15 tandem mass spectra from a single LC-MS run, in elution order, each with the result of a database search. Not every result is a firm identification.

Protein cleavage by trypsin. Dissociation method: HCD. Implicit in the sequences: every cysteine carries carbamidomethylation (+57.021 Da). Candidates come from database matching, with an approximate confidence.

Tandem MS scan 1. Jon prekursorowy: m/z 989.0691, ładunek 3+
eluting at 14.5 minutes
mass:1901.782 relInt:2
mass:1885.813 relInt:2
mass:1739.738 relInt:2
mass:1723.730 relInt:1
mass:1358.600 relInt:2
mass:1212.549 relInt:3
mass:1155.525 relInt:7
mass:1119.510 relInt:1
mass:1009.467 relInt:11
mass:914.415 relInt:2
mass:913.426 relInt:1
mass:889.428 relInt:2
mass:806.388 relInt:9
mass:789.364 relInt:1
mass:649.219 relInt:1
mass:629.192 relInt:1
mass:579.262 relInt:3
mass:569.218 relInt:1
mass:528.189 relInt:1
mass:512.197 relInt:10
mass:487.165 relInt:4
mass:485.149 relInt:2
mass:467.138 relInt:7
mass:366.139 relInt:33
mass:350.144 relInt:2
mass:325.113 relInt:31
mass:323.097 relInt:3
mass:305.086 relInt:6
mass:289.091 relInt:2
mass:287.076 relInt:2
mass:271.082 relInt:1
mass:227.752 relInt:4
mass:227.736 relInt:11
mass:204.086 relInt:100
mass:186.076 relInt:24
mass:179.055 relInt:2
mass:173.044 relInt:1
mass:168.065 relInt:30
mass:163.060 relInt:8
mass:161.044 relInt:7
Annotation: no assignments
Sequence: unknown

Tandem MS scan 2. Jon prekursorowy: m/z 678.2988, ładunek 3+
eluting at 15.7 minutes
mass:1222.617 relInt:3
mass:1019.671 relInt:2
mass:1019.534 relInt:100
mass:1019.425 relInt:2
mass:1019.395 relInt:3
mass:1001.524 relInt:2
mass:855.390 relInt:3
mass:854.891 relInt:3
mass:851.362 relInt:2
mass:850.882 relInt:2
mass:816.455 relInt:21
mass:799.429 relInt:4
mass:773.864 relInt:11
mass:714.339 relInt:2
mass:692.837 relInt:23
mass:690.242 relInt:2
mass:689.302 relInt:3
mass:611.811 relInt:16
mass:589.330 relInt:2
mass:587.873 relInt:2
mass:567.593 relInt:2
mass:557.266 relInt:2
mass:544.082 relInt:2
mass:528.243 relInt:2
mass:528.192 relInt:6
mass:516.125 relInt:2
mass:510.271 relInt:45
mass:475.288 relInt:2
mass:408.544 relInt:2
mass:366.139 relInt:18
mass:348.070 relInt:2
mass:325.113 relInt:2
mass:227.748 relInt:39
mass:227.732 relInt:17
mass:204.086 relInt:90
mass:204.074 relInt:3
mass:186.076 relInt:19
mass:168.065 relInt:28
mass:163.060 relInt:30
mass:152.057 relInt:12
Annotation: 168.065 is oxonium HexNAc-2H2O, 186.076 is oxonium HexNAc-H2O, 204.086 is oxonium HexNAc, 366.139 is oxonium HexHexNAc, 475.288 is y(4), 510.271 is Y1 2+, 528.192 is oxonium Hex2HexNAc, 557.266 is b(5), 589.330 is y(5), 611.811 is Y2 2+, 692.837 is Y3 2+, 773.864 is Y4 2+, 816.455 is Y0, 854.891 is Y5 2+, 855.390 is Y5 2+ iso1, 1019.534 is Y1, 1222.617 is Y2
Sequence: LN(HexNAc2Hex5)NSQIK (confidence 0.90)

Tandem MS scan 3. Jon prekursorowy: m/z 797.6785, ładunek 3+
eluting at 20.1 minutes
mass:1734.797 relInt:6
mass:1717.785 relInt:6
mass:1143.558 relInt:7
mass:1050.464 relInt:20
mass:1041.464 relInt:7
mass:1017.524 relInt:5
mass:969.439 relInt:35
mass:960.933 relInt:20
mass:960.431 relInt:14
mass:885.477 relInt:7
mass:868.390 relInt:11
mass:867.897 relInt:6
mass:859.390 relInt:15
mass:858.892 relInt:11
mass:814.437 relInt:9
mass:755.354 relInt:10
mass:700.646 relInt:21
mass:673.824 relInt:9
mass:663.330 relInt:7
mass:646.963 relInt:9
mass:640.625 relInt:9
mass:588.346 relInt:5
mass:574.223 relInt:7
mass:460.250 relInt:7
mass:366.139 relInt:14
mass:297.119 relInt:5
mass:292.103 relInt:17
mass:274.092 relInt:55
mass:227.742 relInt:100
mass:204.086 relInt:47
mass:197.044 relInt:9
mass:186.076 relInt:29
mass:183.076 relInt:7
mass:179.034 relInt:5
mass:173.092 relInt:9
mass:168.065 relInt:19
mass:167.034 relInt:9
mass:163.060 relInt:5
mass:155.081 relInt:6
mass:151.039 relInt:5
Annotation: no assignments
Sequence: no peptide assigned

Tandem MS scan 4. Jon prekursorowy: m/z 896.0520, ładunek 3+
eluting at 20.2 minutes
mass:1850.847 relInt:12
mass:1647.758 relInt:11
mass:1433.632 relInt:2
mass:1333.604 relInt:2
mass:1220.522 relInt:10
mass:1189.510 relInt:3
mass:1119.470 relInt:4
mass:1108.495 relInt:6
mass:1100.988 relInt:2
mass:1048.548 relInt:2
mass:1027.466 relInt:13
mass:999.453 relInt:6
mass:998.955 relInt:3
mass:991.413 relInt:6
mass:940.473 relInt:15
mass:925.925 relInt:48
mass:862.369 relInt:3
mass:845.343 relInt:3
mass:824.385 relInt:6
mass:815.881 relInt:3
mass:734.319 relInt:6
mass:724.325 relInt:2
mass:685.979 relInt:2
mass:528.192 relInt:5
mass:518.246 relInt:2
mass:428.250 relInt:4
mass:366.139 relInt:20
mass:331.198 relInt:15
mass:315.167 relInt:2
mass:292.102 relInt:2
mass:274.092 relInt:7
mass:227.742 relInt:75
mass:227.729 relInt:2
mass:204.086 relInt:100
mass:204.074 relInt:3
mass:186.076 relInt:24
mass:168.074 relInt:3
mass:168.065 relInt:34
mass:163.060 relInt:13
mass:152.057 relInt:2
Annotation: 168.065 is oxonium HexNAc-2H2O, 186.076 is oxonium HexNAc-H2O, 204.086 is oxonium HexNAc, 315.167 is b(3), 331.198 is y(3), 366.139 is oxonium HexHexNAc, 428.250 is b(4), 528.192 is oxonium Hex2HexNAc, 724.325 is y(12) 2+, 734.319 is y(6), 824.385 is Y0 2+, 845.343 is y(7)-NH3, 862.369 is y(7), 925.925 is Y1 2+, 991.413 is y(8), 998.955 is Y1+Fuc 2+, 999.453 is Y1+Fuc 2+ iso1, 1027.466 is Y2 2+, 1108.495 is Y3 2+, 1119.470 is y(9), 1189.510 is Y4 2+, 1220.522 is y(10), 1333.604 is y(11), 1647.758 is Y0, 1850.847 is Y1
Sequence: VTNLTQEQCQDPSK, glycosylated (about 1038 Da of glycan, composition uncertain) (confidence 0.90)

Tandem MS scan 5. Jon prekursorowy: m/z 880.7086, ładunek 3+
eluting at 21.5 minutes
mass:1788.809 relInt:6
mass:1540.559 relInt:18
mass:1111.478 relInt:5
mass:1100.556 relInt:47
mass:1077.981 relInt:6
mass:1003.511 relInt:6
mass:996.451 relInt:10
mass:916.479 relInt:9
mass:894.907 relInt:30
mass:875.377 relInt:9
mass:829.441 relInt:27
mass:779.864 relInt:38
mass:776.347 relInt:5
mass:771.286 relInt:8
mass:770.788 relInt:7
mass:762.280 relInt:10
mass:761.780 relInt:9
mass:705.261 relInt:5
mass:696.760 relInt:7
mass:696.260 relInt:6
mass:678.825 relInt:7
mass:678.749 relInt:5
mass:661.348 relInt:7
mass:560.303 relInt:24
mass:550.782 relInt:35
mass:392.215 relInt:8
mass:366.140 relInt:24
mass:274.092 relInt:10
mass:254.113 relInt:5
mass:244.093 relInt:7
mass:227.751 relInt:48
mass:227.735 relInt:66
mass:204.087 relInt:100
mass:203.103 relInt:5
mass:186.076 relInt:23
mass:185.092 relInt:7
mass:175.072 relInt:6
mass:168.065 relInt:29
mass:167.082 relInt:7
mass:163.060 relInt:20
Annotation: no assignments
Sequence: unassigned

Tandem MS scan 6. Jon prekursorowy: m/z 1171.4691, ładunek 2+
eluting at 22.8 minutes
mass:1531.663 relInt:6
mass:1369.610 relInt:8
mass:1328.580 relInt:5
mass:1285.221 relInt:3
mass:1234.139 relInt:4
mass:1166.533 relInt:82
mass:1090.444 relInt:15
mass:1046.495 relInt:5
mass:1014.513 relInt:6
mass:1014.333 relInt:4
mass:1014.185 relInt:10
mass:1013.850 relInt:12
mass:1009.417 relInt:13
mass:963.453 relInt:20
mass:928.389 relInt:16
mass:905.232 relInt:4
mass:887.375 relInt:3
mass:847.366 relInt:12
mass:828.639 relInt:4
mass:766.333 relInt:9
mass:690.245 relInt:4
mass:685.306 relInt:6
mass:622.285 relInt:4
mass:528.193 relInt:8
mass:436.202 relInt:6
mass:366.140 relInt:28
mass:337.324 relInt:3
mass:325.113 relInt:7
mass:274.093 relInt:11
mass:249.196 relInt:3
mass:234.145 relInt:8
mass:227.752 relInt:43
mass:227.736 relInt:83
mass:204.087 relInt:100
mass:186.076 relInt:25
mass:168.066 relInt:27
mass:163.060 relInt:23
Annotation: 168.066 is oxonium HexNAc-2H2O, 186.076 is oxonium HexNAc-H2O, 204.087 is oxonium HexNAc, 234.145 is y(2), 366.140 is oxonium HexHexNAc, 436.202 is y(4), 528.193 is oxonium Hex2HexNAc, 622.285 is y(5), 685.306 is Y2 2+, 766.333 is Y3 2+, 847.366 is Y4 2+, 928.389 is Y5 2+, 963.453 is Y0, 1166.533 is Y1, 1369.610 is Y2, 1531.663 is Y3
Sequence: GIGN(HexNAc2Hex6)WSDSK (confidence 0.90)

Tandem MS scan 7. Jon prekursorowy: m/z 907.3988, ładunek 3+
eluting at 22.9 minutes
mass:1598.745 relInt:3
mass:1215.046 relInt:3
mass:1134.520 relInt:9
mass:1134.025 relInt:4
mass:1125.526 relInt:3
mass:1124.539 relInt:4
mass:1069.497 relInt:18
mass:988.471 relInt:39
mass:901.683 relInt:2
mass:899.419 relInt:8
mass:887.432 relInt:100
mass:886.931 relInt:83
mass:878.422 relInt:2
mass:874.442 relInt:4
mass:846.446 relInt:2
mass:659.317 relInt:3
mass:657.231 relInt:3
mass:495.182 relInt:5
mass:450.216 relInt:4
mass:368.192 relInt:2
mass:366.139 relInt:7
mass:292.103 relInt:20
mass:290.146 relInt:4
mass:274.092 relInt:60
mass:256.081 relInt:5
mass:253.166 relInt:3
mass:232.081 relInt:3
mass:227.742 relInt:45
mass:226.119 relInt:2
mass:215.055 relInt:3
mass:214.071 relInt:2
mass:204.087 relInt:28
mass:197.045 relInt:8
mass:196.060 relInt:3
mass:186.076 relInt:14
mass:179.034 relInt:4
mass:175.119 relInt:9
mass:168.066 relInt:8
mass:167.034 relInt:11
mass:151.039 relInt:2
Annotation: no assignments
Sequence: no peptide assigned

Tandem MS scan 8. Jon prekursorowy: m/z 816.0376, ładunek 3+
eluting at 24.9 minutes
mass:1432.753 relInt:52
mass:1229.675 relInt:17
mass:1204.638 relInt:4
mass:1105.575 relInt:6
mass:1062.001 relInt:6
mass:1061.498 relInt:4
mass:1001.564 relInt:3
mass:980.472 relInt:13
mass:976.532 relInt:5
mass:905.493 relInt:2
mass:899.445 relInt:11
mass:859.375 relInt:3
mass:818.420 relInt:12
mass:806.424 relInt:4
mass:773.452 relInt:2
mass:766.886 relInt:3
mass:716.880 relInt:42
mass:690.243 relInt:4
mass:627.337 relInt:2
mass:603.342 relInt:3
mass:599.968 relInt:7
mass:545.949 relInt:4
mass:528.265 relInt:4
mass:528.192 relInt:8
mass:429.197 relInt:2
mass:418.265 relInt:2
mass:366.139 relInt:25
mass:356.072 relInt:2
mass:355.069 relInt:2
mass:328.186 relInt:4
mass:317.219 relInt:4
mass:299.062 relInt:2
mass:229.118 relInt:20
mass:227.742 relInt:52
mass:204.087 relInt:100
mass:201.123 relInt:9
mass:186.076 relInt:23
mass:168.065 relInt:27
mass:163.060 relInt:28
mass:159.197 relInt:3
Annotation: 168.065 is oxonium HexNAc-2H2O, 186.076 is oxonium HexNAc-H2O, 201.123 is a(2), 204.087 is oxonium HexNAc, 229.118 is b(2), 317.219 is y(3), 328.186 is b(3), 366.139 is oxonium HexHexNAc, 418.265 is y(4), 429.197 is internal-EVEA, 528.192 is oxonium Hex2HexNAc, 528.265 is b(5), 545.949 is Y2 3+, 599.968 is Y3 3+, 603.342 is y(6), 627.337 is b(6), 716.880 is Y1 2+, 773.452 is y(8), 818.420 is Y2 2+, 899.445 is Y3 2+, 980.472 is Y4 2+, 1001.564 is y(10), 1061.498 is Y5 2+, 1062.001 is Y5 2+ iso1, 1229.675 is Y0, 1432.753 is Y1
Sequence: VEVEAVN(HexNAc2Hex5)ATAVK (confidence 0.90)

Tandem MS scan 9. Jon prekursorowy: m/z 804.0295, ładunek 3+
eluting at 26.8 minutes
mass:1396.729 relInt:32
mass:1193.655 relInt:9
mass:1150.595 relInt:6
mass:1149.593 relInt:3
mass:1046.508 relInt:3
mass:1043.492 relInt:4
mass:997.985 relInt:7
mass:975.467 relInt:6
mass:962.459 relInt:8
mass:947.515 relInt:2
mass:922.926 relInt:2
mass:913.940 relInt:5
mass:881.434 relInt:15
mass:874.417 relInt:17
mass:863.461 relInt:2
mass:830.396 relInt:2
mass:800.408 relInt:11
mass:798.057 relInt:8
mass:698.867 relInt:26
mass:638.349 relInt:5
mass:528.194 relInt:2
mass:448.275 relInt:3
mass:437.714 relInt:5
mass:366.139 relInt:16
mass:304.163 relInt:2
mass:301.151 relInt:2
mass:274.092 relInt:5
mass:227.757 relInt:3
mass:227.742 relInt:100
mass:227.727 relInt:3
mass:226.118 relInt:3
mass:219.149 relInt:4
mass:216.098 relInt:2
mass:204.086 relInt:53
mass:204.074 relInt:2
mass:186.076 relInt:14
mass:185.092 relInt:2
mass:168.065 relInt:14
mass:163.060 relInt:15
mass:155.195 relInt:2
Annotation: 168.065 is oxonium HexNAc-2H2O, 186.076 is oxonium HexNAc-H2O, 204.086 is oxonium HexNAc, 216.098 is internal-SQ, 219.149 is a(2), 304.163 is b(3), 366.139 is oxonium HexHexNAc, 448.275 is y(4), 528.194 is oxonium Hex2HexNAc, 698.867 is Y1 2+, 800.408 is Y2 2+, 830.396 is b(8)-NH3, 881.434 is Y3 2+, 947.515 is y(9), 962.459 is Y4 2+, 1043.492 is Y5 2+, 1193.655 is Y0, 1396.729 is Y1
Sequence: VFGSQN(HexNAc2Hex5)LTTVK (confidence 0.90)

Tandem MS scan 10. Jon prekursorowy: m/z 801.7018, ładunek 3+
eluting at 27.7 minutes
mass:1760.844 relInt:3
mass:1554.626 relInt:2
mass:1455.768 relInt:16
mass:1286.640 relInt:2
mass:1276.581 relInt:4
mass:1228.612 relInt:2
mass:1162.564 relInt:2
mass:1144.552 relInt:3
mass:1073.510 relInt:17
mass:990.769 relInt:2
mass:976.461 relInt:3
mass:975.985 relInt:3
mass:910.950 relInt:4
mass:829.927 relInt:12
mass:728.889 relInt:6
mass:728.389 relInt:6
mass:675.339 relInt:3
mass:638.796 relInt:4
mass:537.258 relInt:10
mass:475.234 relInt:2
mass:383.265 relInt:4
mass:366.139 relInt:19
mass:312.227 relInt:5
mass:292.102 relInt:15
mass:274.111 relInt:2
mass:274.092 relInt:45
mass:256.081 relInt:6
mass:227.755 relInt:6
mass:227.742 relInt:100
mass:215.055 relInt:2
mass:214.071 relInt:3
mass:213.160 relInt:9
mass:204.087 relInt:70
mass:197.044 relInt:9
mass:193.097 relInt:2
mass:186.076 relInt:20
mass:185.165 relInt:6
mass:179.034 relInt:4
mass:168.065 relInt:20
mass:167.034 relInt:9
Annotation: no assignments
Sequence: unidentified

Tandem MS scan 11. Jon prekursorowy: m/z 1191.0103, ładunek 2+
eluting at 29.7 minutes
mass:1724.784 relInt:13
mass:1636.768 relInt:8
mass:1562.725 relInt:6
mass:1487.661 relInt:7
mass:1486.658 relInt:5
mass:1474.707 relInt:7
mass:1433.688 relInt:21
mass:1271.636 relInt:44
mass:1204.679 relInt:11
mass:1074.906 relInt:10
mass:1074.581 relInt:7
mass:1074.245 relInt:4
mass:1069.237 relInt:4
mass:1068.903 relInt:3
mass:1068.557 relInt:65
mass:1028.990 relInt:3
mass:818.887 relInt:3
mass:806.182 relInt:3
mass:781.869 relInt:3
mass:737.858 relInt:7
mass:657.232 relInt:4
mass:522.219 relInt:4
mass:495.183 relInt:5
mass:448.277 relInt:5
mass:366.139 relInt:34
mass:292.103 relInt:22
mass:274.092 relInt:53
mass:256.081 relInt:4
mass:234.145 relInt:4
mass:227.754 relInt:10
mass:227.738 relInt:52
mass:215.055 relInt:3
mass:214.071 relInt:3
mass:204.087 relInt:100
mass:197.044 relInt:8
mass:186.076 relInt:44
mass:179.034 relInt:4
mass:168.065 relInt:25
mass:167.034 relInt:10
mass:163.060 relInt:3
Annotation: no assignments
Sequence: unidentified

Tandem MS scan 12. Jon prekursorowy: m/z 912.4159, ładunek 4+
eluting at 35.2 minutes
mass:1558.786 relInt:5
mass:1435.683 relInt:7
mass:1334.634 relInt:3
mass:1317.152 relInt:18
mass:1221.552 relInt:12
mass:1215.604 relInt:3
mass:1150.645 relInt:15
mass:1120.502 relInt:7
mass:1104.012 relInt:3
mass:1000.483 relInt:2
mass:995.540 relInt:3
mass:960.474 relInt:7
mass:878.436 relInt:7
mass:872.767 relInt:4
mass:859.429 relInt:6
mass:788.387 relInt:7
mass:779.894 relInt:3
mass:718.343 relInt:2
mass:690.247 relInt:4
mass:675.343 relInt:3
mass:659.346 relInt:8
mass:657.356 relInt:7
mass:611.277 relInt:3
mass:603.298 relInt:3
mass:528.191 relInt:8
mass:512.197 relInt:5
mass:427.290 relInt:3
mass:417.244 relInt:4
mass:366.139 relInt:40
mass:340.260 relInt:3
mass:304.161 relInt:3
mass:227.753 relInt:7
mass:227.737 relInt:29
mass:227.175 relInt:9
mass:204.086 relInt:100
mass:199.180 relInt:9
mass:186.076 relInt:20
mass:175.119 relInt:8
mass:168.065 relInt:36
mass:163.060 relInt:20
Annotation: 168.065 is oxonium HexNAc-2H2O, 175.119 is y(1), 186.076 is oxonium HexNAc-H2O, 199.180 is a(2), 204.086 is oxonium HexNAc, 227.175 is b(2), 304.161 is y(2), 340.260 is b(3), 366.139 is oxonium HexHexNAc, 417.244 is y(3), 427.290 is b(4), 528.191 is oxonium Hex2HexNAc, 611.277 is y(10) 2+, 659.346 is y(5), 718.343 is y(12) 2+, 788.387 is y(6), 859.429 is y(7), 878.436 is Y1 3+, 960.474 is y(8), 995.540 is b(9), 1120.502 is y(9), 1215.604 is Y0 2+, 1221.552 is y(10), 1317.152 is Y1 2+, 1334.634 is y(11), 1435.683 is y(12)
Sequence: IIISPEENVTLTCTAENQLER carrying about 1216 Da of N-glycan of unsettled composition (confidence 0.90)

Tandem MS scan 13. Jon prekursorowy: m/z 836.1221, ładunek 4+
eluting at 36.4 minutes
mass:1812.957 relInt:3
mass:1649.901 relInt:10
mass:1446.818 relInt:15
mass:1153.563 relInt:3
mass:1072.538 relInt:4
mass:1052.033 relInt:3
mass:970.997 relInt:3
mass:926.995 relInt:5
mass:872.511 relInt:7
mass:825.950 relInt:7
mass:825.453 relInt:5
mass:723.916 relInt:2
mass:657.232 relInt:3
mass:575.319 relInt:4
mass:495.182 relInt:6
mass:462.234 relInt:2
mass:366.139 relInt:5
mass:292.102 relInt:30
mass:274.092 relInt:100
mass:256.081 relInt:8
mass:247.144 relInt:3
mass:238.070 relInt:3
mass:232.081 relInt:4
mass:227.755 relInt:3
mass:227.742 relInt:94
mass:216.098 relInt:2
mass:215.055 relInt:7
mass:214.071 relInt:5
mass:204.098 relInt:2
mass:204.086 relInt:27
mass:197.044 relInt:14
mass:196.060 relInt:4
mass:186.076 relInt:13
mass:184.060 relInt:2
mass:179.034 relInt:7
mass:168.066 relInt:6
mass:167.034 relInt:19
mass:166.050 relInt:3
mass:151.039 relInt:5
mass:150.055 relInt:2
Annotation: no assignments
Sequence: unknown

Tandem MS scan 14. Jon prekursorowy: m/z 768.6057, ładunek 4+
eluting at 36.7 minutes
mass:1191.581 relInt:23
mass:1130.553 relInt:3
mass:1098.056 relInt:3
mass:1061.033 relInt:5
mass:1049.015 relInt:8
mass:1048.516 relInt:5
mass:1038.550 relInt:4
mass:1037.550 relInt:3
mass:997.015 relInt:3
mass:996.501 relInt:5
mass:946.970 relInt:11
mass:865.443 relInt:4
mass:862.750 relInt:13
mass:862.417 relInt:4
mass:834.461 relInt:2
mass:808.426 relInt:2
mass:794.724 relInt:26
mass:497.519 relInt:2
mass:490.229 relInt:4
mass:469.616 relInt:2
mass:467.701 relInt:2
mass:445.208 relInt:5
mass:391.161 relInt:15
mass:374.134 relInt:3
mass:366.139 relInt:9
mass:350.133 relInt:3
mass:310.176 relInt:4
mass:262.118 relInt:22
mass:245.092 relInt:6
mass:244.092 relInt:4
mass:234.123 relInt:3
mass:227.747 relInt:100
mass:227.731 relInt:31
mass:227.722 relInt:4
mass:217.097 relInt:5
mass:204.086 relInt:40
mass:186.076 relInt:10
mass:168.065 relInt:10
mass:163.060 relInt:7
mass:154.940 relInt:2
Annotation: 168.065 is oxonium HexNAc-2H2O, 186.076 is oxonium HexNAc-H2O, 204.086 is oxonium HexNAc, 234.123 is a(2), 244.092 is internal-NE, 245.092 is b(2)-NH3, 262.118 is b(2), 310.176 is y(2), 350.133 is internal-YDA, 366.139 is oxonium HexHexNAc, 374.134 is b(3)-NH3, 391.161 is b(3), 490.229 is b(4), 794.724 is Y1 3+, 862.417 is Y2 3+, 1191.581 is Y1 2+
Sequence: FNEVYDALANAHPN(HexNAc2Hex3)LTVYK (confidence 0.90)

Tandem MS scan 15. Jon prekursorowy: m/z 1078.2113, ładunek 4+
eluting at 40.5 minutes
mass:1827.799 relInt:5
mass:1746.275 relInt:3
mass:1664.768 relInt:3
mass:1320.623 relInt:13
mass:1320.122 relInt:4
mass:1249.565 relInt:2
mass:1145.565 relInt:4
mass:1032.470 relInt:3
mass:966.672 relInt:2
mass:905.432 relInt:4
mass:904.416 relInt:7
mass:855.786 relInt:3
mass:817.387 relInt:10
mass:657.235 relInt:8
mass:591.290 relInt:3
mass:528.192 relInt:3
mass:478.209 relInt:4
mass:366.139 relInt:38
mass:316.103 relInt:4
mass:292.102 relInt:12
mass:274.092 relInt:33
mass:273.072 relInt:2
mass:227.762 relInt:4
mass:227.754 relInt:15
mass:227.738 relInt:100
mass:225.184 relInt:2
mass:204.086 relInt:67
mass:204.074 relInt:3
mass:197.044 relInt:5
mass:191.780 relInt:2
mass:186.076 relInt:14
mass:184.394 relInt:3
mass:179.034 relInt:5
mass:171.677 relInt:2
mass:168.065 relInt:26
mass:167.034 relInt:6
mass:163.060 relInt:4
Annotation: 168.065 is oxonium HexNAc-2H2O, 186.076 is oxonium HexNAc-H2O, 204.086 is oxonium HexNAc, 274.092 is oxonium NeuAc-H2O, 292.102 is oxonium NeuAc, 366.139 is oxonium HexHexNAc, 478.209 is y(4), 528.192 is oxonium Hex2HexNAc, 591.290 is y(5), 657.235 is oxonium HexHexNAcNeuAc, 817.387 is y(7), 904.416 is y(8), 1032.470 is y(9), 1145.565 is y(10), 1320.122 is Y1 2+, 1320.623 is Y1 2+ iso1, 1664.768 is Y5 2+
Sequence: SLGEVN(HexNAc3Hex6NeuAc1)FTATAEALQSPELCGNK with an M+1 precursor (confidence 0.90)